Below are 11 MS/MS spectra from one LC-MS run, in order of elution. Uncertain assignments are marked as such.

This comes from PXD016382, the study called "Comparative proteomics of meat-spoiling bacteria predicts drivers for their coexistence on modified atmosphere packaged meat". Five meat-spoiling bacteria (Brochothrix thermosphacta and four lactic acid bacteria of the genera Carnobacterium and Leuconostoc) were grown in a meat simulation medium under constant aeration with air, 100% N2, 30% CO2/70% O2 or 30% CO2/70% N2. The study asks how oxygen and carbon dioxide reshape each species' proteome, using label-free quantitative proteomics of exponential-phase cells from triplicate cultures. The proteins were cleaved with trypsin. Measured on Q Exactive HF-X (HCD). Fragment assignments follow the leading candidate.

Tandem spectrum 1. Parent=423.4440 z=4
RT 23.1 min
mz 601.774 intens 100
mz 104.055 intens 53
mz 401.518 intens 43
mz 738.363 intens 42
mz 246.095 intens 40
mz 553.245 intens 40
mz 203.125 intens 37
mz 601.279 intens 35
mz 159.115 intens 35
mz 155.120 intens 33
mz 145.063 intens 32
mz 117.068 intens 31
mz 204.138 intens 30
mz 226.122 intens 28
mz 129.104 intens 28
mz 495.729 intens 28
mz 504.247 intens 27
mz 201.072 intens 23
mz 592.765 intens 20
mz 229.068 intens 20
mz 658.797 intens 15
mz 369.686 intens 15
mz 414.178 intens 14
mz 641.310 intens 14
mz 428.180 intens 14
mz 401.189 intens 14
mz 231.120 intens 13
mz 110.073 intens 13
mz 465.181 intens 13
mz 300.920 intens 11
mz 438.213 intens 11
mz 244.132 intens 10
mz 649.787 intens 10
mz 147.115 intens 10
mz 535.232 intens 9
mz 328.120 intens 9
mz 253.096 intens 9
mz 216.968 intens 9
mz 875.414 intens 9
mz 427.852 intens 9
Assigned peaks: y1 147.115, y2 204.138, y6 504.247, y7 641.310, y8 738.363, y8^2 369.686, y9 875.414, y9^2 438.213, y10^2 495.729, y11^2 553.245, y12^2 601.774, y12^3 401.518, y13^2 658.797, b2 145.063, b3 244.132, y1-18 129.104, y12-18^2 592.765, y13-18^2 649.787, b3-18 226.122, a2 117.068, int VM-28 203.125, int VM 231.120, int MN 246.095, int DH 253.096, int PN[+0.9840]D 328.120, int PN[+0.9840]DH 465.181, int PHGGGE 535.232, imm(M) 104.055, imm(H) 110.073
Best candidate: GSVMNPN[+0.9840]DHPHGGGEGK, probability 75%; or GSVMN[+0.9840]PNDHPHGGGEGK, probability 20%
The peaks do not settle the modification site.
Observed mass: 1689.747 Da

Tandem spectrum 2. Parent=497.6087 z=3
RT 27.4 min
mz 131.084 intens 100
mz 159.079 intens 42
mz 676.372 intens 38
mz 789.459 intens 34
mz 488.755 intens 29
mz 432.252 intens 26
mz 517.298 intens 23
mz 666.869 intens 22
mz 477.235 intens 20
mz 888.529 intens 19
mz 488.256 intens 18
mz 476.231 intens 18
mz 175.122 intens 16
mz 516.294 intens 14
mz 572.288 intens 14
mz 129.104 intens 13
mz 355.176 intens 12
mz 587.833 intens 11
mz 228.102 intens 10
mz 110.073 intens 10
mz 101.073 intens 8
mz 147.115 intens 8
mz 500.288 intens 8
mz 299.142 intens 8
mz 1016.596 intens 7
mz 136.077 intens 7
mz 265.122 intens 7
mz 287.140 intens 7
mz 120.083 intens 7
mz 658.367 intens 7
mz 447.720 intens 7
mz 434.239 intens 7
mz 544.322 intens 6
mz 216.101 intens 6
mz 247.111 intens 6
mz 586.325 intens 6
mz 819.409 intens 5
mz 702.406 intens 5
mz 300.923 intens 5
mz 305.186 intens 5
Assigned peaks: y1 147.115, y3 305.186, y6 676.372, y7 789.459, y8 888.529, y9 1016.596, y10^2 544.322, y11^2 587.833, y13^2 666.869, b2 159.079, b3 216.101, y1-18 129.104, y6-18 658.367, y9-17^2 500.288, b4-18 299.142, a2 131.084, int SAQ 287.140, imm(Q) 101.073
Best candidate: SAGTSAQVLGK[+57.0215]EGTK, probability 70%
Observed mass: 1489.804 Da

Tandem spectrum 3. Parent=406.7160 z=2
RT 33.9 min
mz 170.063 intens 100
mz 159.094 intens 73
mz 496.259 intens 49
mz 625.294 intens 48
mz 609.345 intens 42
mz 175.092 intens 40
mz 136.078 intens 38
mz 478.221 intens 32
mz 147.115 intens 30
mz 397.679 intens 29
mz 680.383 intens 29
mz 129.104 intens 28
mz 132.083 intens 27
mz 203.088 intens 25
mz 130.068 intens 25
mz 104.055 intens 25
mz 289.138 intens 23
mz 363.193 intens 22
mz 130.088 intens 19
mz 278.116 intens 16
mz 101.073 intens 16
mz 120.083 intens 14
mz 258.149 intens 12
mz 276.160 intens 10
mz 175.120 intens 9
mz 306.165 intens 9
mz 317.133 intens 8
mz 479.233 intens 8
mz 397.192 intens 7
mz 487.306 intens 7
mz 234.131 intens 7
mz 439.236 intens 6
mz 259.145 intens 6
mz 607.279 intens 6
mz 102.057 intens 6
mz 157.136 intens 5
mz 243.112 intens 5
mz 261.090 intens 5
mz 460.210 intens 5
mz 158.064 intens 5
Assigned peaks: y1 175.120, y3 439.236, y4 496.259, y5 609.345, y6 680.383, b2 203.088, y2-17 259.145, y4-17 479.233, a2 175.092, imm(M) 104.055, imm(Y) 136.078
Best candidate: MAIGYTR isolated at M+1, probability 99%
Observed mass: 811.417 Da (M+1 peak)

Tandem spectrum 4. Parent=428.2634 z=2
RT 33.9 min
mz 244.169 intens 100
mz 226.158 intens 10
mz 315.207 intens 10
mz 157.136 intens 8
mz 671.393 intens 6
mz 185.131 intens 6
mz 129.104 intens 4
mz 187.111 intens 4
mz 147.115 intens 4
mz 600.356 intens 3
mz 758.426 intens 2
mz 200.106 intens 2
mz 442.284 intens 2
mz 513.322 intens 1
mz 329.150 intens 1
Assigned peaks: y4 442.284, y5 513.322, y6 600.356, y7 671.393, b2 185.131, a2 157.136
Best candidate: AIASAGIPR, probability 95%
Error: +17.3 ppm | Protein match: Aldo/keto reductase (ytbE, A0A1D2LK16) | Species: Brochothrix thermosphacta | Observed mass: 854.512 Da | Cleavage: one end was not made by the enzyme

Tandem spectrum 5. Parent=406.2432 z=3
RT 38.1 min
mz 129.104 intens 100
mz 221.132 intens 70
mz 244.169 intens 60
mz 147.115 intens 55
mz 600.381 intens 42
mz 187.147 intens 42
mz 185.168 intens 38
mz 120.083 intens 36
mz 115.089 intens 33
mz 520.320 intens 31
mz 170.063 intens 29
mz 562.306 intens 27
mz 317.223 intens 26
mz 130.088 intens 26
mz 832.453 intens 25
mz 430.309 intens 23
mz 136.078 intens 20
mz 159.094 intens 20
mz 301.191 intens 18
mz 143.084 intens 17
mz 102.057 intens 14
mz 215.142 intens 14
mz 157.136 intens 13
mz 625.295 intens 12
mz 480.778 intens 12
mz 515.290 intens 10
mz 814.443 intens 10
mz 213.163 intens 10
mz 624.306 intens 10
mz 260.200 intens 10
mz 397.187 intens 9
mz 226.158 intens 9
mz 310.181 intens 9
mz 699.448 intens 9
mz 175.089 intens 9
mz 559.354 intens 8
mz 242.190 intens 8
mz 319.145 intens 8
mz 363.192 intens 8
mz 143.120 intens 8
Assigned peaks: y1 147.115, y3 301.191, b5 515.290, y1-17 130.088
Best candidate: KSGLEISSLPGK isolated at M+1, probability 40%
Observed mass: 1215.708 Da (M+1 peak)

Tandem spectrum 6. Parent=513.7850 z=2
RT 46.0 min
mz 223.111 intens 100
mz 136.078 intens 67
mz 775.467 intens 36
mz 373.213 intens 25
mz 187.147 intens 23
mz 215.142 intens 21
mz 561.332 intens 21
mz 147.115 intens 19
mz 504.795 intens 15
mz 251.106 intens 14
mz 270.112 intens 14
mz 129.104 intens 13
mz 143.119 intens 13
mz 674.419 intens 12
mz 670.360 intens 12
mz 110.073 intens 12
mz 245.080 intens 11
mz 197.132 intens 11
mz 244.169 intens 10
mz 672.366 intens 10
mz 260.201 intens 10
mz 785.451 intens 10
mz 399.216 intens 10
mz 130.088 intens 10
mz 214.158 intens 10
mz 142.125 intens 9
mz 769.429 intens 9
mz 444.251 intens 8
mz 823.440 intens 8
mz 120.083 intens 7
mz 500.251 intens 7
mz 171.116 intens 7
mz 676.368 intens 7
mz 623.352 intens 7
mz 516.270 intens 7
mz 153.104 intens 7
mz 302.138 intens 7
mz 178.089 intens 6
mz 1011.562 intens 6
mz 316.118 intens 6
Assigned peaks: y1 147.115, y2 260.201, y5 561.332, y6 674.419, y7 775.467, b2 251.106, y1-18 129.104, y1-17 130.088, a2 223.111, int TI-28 187.147, int TI-18 197.132, int TI 215.142, int SDV 302.138, imm(Y) 136.078
Best candidate: SYTISDVIK isolated at M+1, probability 90%
Protein match: GntR family transcriptional regulator (gmuR, A0A1D2KFS1) | Species: Brochothrix thermosphacta | Observed mass: 1025.555 Da (M+1 peak)

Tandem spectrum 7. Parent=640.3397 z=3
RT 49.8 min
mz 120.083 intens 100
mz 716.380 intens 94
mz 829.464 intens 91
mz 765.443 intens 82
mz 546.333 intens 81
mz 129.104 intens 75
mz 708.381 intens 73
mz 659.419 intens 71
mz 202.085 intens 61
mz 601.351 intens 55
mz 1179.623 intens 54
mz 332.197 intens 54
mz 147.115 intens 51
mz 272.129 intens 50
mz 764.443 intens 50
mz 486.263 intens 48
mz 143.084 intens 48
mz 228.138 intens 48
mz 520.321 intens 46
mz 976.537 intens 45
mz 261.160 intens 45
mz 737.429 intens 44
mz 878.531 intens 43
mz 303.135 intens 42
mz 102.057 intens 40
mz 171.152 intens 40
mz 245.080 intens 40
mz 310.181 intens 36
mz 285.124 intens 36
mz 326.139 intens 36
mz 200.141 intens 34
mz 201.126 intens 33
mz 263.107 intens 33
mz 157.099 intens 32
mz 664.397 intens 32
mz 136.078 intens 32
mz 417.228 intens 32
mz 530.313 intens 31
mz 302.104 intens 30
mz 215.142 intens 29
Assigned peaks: y1 147.115, y3 261.160, y4 332.197, y6 546.333, y7 659.419, b4 486.263, y1-18 129.104, imm(E) 102.057
Best candidate: KDEIW[+15.9949]EGESGLLTIAGGK, probability 35%
Observed mass: 1917.997 Da

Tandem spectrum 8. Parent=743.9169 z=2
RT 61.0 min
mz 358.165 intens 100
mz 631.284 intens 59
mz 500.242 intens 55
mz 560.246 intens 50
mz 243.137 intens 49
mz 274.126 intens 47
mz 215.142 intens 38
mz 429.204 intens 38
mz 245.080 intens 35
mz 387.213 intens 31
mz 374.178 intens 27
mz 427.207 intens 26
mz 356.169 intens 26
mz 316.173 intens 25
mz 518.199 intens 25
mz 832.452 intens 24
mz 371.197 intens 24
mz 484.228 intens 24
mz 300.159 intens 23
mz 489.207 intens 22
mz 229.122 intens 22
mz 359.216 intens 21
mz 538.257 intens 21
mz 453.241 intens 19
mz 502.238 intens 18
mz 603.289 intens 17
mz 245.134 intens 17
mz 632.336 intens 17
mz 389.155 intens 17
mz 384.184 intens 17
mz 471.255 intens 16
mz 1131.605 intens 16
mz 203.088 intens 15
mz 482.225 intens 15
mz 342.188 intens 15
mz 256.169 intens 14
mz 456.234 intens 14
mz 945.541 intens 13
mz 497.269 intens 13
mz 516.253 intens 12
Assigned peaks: y5 632.336, y7 832.452, y8 945.541, y10 1131.605, b2 243.137, b4 471.255, b4-18 453.241, a2 215.142
Best candidate: ELLDALTVLENEK, probability 85%
Error: +17.9 ppm | Protein match: Transcription termination/antitermination protein NusA (nusA, A0A1D2LU93) | Species: Brochothrix thermosphacta | Observed mass: 1485.819 Da | Cleavage: one end was not made by the enzyme

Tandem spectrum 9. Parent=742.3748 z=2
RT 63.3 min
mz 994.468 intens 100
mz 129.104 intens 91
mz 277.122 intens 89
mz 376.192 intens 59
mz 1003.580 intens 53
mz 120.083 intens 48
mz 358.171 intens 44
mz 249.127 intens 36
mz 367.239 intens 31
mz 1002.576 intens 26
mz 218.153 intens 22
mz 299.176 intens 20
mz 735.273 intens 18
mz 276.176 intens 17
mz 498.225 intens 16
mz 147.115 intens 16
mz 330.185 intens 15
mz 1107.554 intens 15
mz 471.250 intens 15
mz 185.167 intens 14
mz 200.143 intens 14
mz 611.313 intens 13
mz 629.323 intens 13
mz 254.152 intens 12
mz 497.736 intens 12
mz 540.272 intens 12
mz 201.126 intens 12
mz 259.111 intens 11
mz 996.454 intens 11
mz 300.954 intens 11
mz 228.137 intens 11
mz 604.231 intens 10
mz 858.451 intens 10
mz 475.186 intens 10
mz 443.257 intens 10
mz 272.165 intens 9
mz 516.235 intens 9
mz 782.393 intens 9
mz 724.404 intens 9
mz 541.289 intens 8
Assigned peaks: y1 147.115, y6 782.393, y8 994.468, y8^2 497.736, y9 1107.554, b2 277.122, b3 376.192, y1-18 129.104, b2-18 259.111, a2 249.127, int PDFD 475.186, int PDFDE 604.231, int PDFDEM 735.273, imm(F) 120.083
Best candidate: EFVIPDFDEMIK isolated at M+1, probability 80%
Observed mass: 1482.735 Da (M+1 peak)

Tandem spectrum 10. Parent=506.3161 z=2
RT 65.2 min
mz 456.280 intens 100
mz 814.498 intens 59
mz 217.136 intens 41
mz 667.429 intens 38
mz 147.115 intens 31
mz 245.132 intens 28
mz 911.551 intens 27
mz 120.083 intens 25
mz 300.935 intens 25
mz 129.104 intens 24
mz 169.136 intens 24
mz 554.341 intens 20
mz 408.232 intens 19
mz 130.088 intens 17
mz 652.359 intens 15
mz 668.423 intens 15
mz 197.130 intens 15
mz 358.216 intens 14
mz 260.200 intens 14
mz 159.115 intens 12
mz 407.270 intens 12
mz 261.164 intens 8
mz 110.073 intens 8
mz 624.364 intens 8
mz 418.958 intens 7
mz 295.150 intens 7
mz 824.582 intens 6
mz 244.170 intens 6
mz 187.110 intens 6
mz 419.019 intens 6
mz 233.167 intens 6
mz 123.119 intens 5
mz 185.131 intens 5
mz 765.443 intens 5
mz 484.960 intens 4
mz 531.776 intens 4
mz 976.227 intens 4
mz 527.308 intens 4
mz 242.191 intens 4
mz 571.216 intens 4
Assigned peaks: y1 147.115, y2 260.200, y3 407.270, y4 554.341, y5 667.429, y6 814.498, y7 911.551, y7^2 456.280, b2 197.130, y1-18 129.104, y1-17 130.088, y2-18 242.191, a2 169.136, int PF-28 217.136, int FL-28 233.167, int PF 245.132, int FL 261.164, int FF 295.150, int PFL 358.216, int FLF 408.232, int PFLFF 652.359, int PFLFFI 765.443, imm(F) 120.083
Best candidate: VPFLFFIK isolated at M+1, probability 99%
Protein match: Energy-coupling factor transporter transmembrane protein EcfT (ecfT, A0A1D2L5E6) | Species: Brochothrix thermosphacta | Observed mass: 1010.618 Da (M+1 peak)

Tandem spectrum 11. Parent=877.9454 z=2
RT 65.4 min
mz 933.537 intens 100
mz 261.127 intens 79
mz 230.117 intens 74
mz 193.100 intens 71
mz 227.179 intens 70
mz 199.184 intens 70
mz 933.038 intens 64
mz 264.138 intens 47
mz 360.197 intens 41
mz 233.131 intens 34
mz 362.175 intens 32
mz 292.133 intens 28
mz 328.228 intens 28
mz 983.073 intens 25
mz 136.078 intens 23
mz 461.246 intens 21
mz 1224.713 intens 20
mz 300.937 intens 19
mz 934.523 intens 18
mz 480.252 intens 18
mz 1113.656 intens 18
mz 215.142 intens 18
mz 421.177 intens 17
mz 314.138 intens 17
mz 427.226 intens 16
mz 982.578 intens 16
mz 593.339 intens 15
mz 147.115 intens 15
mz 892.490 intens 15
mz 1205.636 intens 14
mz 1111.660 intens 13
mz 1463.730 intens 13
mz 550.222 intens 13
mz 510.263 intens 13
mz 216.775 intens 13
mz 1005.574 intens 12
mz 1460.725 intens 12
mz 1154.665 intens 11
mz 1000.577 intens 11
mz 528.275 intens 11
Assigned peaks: y1 147.115, y4 480.252, y5 593.339, y8 892.490, y9 1005.574, b2 292.133, b3 421.177, b4 550.222, a1 193.100, a2 264.138, imm(Y) 136.078
Best candidate: [+57.0215]-YAEEAELADILGEFK, probability 70%
Observed mass: 1753.876 Da